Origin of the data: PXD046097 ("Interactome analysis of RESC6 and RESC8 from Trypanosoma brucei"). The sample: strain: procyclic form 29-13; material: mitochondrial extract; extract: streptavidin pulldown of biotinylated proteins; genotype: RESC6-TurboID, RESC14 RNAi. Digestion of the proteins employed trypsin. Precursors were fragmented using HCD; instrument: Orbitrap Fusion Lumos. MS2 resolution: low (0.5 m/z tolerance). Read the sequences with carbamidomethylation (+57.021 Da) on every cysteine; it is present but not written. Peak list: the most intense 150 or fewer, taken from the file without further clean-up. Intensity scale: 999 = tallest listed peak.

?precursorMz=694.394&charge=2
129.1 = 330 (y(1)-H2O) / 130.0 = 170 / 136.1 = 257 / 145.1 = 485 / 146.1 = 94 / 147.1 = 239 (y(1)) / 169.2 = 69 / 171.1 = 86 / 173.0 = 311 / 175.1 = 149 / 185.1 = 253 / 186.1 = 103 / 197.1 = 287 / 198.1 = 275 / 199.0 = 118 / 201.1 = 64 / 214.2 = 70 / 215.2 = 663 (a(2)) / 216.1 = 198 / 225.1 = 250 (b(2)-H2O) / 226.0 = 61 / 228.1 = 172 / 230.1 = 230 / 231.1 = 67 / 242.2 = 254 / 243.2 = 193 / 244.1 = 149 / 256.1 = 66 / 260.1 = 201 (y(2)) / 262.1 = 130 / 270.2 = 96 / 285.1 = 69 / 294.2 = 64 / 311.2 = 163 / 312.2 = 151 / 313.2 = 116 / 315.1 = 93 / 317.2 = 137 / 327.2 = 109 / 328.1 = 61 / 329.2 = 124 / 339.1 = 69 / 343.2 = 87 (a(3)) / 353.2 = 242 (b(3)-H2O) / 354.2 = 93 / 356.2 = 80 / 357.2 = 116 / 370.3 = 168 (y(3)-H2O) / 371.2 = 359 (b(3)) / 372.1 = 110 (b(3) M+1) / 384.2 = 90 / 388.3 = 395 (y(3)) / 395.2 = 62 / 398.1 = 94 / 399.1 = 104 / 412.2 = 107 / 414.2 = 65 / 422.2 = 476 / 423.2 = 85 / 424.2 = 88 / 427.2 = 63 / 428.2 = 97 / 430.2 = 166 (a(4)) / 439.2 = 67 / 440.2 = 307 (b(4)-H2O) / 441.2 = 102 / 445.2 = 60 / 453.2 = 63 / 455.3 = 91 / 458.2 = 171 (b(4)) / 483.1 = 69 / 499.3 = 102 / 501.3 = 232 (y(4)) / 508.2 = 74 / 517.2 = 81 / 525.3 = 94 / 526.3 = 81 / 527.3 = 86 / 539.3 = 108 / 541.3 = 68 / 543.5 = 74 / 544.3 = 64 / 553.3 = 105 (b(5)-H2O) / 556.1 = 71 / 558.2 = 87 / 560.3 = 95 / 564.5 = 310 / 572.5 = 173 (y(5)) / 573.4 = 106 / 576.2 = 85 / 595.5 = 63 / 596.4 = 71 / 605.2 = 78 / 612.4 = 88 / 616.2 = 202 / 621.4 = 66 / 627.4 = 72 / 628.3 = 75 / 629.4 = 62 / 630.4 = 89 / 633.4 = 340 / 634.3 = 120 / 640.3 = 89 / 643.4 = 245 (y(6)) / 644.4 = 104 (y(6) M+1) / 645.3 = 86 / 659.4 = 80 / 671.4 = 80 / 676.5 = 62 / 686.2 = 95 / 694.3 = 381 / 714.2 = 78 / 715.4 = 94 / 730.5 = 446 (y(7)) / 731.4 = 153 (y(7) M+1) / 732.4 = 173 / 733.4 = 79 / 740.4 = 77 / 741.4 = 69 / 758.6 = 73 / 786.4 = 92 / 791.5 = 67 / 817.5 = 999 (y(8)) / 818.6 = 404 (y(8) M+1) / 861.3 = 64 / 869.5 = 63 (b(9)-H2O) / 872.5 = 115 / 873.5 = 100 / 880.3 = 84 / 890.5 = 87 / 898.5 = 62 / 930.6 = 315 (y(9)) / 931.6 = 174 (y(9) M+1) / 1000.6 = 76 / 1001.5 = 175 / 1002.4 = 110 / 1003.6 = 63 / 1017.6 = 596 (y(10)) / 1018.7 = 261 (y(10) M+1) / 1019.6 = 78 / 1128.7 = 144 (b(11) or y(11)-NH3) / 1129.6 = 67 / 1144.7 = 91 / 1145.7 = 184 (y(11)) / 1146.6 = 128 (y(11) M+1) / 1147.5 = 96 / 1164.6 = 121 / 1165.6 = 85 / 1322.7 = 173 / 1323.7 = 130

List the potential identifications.
EIQSLSSAAIQLK
Reliability: 99%
Not ruled out: -

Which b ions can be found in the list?
b3 and b4.

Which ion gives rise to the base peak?
The signal at m/z 817.5 is annotated y(8): the last 8 residues (SSAAIQLK), charge 1+.

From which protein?
Uncharacterized protein (Tb10.26.0630, Q389K6), residues 786 to 798.